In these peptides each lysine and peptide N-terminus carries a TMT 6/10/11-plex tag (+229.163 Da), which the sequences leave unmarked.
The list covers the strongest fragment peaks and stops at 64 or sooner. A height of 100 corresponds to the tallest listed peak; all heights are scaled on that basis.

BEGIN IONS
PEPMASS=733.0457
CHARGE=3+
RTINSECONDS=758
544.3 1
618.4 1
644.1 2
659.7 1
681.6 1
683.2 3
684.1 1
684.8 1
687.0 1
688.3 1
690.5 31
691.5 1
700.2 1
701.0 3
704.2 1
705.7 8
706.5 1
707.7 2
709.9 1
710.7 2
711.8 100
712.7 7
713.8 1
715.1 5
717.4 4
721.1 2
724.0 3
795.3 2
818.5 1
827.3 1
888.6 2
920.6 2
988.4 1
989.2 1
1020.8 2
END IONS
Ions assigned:
690.5: b9^2
705.7: y5
920.6: y14^2
Call: QGEM[Oxidation]REM[Oxidation]QQLSGGQK
Confidence in the match: fairly confident, 90%
Mods: oxidation on M4 and oxidation on M7 | Explained intensity: 21% | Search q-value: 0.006 | Protein match: Structural maintenance of chromosomes protein 3 (SMC3, Q9UQE7) | Organism: Homo sapiens

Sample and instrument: The specimen is from Homo sapiens. For digestion, trypsin was used. MS instrument: Orbitrap Fusion Lumos | fragmentation: CID. MS2 resolution: low (0.5 m/z tolerance).